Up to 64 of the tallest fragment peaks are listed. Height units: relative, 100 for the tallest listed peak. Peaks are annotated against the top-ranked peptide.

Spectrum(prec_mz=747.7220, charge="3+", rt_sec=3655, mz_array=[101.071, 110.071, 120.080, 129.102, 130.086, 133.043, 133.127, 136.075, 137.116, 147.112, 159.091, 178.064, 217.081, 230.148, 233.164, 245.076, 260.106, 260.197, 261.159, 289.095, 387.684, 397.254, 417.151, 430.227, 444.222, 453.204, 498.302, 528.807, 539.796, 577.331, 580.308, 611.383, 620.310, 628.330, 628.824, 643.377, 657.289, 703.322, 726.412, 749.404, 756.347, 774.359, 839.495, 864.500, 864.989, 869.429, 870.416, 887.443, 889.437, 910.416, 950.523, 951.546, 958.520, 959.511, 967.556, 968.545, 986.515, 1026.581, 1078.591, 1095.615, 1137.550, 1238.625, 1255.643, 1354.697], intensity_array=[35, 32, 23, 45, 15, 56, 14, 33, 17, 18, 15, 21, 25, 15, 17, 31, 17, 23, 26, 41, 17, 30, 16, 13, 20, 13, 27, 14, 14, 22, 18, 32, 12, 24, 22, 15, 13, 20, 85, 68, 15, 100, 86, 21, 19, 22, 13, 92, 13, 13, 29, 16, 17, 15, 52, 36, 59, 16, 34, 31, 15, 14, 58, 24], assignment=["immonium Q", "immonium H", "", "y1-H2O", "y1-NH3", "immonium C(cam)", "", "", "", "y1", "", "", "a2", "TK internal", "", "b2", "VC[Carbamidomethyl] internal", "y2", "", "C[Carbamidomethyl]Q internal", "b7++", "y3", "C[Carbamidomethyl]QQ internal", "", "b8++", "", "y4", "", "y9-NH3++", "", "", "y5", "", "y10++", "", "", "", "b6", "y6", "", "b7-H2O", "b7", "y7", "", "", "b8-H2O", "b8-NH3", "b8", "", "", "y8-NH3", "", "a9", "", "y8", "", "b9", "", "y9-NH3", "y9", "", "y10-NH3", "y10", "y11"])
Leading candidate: DETKTQAIVC[Carbamidomethyl]QQLDLTHLK (0.99)
Molecular formula: C95H161N27O33S
Intensity explained: 70%
Bond coverage: 14 of 18
From protein: ATP-binding cassette sub-family E member 1 (ABCE1, P61221)
Organism: Homo sapiens
Neutral mass: 2240.144 Da

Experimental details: Organism: Homo sapiens. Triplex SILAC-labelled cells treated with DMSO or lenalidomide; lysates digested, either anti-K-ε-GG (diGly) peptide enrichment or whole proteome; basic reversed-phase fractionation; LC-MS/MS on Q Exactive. Experimental condition: extract: whole proteome; method: triplex SILAC (light/medium/heavy), basic reversed-phase fractionation, Q Exactive; silac mix: light lenalidomide 1 uM, medium lenalidomide 10 uM, heavy DMSO; fraction: 06. Protease: trypsin. Fragmentation was done with HCD.